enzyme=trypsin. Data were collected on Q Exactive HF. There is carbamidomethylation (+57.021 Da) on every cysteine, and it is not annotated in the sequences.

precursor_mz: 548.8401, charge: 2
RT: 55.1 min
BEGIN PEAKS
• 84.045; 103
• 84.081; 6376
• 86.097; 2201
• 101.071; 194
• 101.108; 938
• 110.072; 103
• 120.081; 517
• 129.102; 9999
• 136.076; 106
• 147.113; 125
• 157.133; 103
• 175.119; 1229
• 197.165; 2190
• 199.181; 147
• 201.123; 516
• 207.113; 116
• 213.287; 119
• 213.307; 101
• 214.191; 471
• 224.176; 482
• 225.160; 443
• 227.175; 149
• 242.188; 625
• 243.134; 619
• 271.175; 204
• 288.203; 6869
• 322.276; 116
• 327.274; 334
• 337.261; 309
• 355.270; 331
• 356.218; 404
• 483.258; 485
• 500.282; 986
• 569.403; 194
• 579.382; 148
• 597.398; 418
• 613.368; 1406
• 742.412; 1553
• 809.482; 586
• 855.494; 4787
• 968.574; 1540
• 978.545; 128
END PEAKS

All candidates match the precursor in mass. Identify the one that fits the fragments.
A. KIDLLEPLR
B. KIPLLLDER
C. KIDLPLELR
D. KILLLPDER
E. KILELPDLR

(E)

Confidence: confident, 99%
Annotation: 175.12: y1, 288.20: y2, 500.28: y4, 613.37: y5, 742.41: y6, 855.49: y7, 968.57: y8, 242.19: b2, 355.27: b3, 597.40: b5, 809.48: b7, 271.18: y2-17, 483.26: y4-17, 224.18: b2-18, 225.16: b2-17, 337.26: b3-18, 579.38: b5-18, 101.11: a1, 214.19: a2, 327.27: a3, 569.40: a5, 199.18: internal-IL-28, 227.18: internal-IL, 243.13: internal-LE, 356.22: internal-ILE, 84.05: imm. E-18, 84.08: imm. K-17, 86.10: imm. L/I